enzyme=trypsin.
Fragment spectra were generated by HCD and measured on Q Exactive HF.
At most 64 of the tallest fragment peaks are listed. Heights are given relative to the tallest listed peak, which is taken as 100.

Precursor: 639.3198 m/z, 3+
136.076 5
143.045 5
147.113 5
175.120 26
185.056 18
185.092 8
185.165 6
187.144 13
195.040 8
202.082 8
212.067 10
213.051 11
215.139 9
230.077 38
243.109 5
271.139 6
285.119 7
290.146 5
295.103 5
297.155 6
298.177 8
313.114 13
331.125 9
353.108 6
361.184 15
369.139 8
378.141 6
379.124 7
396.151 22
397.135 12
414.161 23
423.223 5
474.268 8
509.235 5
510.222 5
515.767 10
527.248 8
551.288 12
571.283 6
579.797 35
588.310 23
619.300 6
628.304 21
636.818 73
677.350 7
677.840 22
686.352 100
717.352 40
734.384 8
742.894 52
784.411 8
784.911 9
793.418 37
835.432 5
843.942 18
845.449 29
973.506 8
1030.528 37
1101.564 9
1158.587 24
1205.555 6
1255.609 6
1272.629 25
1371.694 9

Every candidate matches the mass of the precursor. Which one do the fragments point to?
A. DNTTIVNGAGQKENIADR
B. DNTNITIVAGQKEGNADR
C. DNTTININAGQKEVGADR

A, which is DNTTIVNGAGQKENIADR.

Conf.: almost certain, 99%
Matched peaks: 175.120 y1 | 187.144 int TI-CO | 202.082 a2 | 212.067 b2-H2O | 213.051 b2-NH3 | 215.139 int TI | 230.077 b2 | 243.109 int NGA | 271.139 int VNG | 290.146 y2 | 313.114 b3-H2O | 331.125 b3 | 361.184 y3 | 414.161 b4-H2O | 423.223 y7^2+ | 474.268 y4 | 515.767 y9^2+ | 527.248 b5-H2O | 551.288 y10^2+ | 571.283 y5-NH3 | 579.797 y11^2+ | 588.310 y5 | 628.304 y12-NH3^2+ | 636.818 y12^2+ | 677.350 y13-H2O^2+ | 677.840 y13-NH3^2+ | 686.352 y13^2+ | 717.352 y6 | 734.384 y14-NH3^2+ | 742.894 y14^2+ | 784.411 y15-H2O^2+ | 784.911 y15-NH3^2+ | 793.418 y15^2+ | 835.432 y16-NH3^2+ | 843.942 y16^2+ | 845.449 y7 | 973.506 y8 | 1030.528 y9 | 1101.564 y10 | 1158.587 y11 | 1255.609 y12-NH3 | 1272.629 y12 | 1371.694 y13